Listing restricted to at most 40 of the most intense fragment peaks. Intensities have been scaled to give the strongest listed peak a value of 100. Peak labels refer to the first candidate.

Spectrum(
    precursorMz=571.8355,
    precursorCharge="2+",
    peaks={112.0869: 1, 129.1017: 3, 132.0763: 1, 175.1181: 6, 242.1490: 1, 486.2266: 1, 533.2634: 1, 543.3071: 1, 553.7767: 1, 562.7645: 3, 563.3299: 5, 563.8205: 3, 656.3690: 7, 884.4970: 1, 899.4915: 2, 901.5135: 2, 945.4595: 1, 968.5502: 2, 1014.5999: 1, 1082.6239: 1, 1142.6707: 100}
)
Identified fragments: Imm-R-NH3 112.0869, y1 175.1181, b3 242.1490, y7-NH3 884.4970, y7 901.5135, b9 968.5502, y8 1014.5999
ID: GALALEEKRR 90%
Calculated mass: 1141.6568 Da; Cleavages seen: 3 of 9; Species: Homo sapiens; Observed mass: 1141.656 Da

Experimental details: Organism of origin: Homo sapiens. The digest was prepared with trypsin. The peptides were measured on Q Exactive. The peak lists were processed by MaxQuant, which moves fragments of known charge to their 1+ m/z.